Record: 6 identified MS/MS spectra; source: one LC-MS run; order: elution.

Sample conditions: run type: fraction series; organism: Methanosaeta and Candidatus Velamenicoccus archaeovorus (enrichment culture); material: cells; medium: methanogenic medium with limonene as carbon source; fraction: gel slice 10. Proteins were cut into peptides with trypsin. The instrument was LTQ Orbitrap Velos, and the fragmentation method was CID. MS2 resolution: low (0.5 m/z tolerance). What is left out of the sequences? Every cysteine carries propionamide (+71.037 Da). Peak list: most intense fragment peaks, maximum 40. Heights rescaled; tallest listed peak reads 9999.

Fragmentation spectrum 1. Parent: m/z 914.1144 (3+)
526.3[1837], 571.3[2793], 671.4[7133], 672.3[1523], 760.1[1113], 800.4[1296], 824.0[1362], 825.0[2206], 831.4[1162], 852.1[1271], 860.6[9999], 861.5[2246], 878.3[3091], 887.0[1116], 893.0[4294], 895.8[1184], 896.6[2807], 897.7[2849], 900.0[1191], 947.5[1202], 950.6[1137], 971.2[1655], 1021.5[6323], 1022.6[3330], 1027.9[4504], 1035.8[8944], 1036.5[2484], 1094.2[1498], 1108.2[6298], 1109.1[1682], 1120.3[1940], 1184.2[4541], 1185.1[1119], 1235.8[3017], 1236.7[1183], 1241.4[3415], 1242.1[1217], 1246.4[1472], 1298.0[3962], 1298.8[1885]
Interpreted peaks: 671.4 (y6), 800.4 (y7 +E), 947.5 (y8 +M[+15.9949]), 1094.2 (y9 +M[+15.9949]), 860.6 (y15^2), 895.8 (y16^2 +A), 1108.2 (y20^2), 526.3 (b5), 950.6 (b9), 1021.5 (b10 +A), 760.1 (b15^2), 824.0 (b16^2 +Q), 897.7 (b17^2 +M[+15.9949]), 971.2 (b18^2 +M[+15.9949]), 1035.8 (b19^2 +E), 1184.2 (b22^2 +PAE), 1241.4 (b23^2 +N), 1298.0 (b24^2 +L), 887.0 (y16-H2O^2), 672.3 (y6 13C), 1022.6 (b10 13C)
Peptide candidates: {"KVAQVPQQAAPAAEEQM[+15.9949]M[+15.9949]EPAENLK": "90%"}
Precursor error: +0.2 ppm
Intensity explained: 63%
Cleavages seen: 11 of 24
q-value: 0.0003

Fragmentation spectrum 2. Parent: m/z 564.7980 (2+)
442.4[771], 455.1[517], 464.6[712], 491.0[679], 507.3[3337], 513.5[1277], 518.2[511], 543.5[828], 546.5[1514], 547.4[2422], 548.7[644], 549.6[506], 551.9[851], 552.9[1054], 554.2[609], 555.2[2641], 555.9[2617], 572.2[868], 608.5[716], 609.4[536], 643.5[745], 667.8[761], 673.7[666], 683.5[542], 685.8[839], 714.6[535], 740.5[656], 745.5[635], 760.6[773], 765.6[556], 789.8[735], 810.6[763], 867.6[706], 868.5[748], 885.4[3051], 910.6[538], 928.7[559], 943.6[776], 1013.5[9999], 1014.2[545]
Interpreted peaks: 943.6 (y9), 572.2 (b6), 885.4 (b9 +AEL), 1013.5 (b10 +K), 507.3 (b10^2), 554.2 (b6-H2O), 555.2 (b6-NH3), 868.5 (b9-NH3), 555.9 (parent-H2O^2)
Peptide candidates: {"NASDAIAELKP": "99%"}
Precursor error: -0.7 ppm
Intensity explained: 51%
Cleavages seen: 4 of 10
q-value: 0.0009

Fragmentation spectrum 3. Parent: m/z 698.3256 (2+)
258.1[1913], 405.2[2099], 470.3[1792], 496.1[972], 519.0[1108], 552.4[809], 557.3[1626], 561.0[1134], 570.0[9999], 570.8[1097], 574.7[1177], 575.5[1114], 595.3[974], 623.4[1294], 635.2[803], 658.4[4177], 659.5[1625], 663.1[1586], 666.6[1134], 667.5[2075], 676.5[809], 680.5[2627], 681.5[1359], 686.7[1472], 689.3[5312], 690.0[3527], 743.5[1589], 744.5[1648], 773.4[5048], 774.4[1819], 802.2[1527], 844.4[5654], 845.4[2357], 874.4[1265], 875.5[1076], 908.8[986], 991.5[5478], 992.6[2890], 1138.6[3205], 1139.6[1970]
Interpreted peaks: 470.3 (y4), 557.3 (y5 +S), 658.4 (y6 +T), 773.4 (y7 +D), 844.4 (y8 +A), 991.5 (y9 +F), 1138.6 (y10 +F), 570.0 (y10^2), 663.1 (y11^2 +W), 258.1 (b2 +AW), 405.2 (b3 +F), 552.4 (b4 +F), 623.4 (b5 +A), 561.0 (y10-H2O^2), 595.3 (a5), 689.3 (parent-H2O^2), 659.5 (y6 13C), 774.4 (y7 13C), 845.4 (y8 13C), 992.6 (y9 13C), 1139.6 (y10 13C)
Peptide candidates: {"AWFFADTSGTHR": "99%"}
Precursor error: -0.1 ppm
Intensity explained: 70%
Cleavages seen: 8 of 11
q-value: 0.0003

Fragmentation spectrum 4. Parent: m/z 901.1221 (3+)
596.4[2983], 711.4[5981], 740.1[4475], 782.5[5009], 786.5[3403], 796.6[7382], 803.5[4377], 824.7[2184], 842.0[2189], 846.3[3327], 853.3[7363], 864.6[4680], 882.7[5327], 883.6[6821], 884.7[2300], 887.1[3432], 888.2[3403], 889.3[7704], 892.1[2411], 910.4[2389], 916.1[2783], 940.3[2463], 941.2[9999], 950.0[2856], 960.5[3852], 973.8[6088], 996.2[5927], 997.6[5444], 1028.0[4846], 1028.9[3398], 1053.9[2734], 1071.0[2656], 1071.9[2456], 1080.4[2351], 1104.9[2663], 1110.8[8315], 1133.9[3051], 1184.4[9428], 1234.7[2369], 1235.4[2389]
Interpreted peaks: 596.4 (y6), 711.4 (y7 +D), 782.5 (y8 +A), 910.4 (y10 +GA), 997.6 (y11 +S), 950.0 (y19^2), 803.5 (b7), 740.1 (b13^2), 796.6 (b14^2 +I), 853.3 (b15^2 +L), 960.5 (b18^2 +SGA), 996.2 (b19^2 +A), 1053.9 (b20^2 +D), 1110.8 (b22^2 +GG), 1184.4 (b23^2 +F), 1234.7 (b24^2 +T), 916.1 (b17-H2O^2)
Peptide candidates: {"LVYAENISQANQFILSGAADGGFTSK": "90%"}
Precursor error: +1.8 ppm
Intensity explained: 48%
Cleavages seen: 11 of 25
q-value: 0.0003

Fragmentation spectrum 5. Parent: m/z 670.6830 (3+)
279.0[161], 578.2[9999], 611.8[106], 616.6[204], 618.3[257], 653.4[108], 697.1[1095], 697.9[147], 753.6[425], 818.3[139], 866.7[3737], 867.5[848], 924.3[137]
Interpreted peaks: 697.1 (y13^2), 866.7 (y16^2 +PEI), 578.2 (y16^3), 616.6 (y17^3 +D), 279.0 (b2 +YD), 618.3 (b5 +PEI)
Peptide candidates: {"YDPEIGIFGMDVSVALKR": "90%"}
Precursor error: -1.0 ppm
Intensity explained: 89%
Cleavages seen: 3 of 17
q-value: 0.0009

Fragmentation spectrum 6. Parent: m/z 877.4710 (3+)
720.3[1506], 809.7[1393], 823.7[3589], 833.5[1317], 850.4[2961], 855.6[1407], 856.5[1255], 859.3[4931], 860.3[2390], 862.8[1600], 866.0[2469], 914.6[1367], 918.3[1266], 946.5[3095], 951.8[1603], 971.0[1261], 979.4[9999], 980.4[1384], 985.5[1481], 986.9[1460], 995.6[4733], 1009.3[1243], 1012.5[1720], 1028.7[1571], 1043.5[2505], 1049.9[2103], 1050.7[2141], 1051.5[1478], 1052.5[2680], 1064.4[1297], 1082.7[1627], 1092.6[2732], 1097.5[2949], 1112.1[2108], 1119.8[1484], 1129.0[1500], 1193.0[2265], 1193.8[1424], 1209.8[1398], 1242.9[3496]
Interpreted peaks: 850.4 (y7), 979.4 (y8 +E), 1092.6 (y9 +I), 823.7 (y15^2), 859.3 (y16^2 +A), 995.6 (y19^2 +SSV), 914.6 (b9), 985.5 (b10 +A), 1119.8 (b22^2), 1242.9 (b24^2 +M[+15.9949]V), 980.4 (y8 13C)
Peptide candidates: {"GEIDLLSSVAAQAALVIENTELM[+15.9949]VK": "90%"}
Precursor error: +1.0 ppm
Intensity explained: 42%
Cleavages seen: 8 of 24
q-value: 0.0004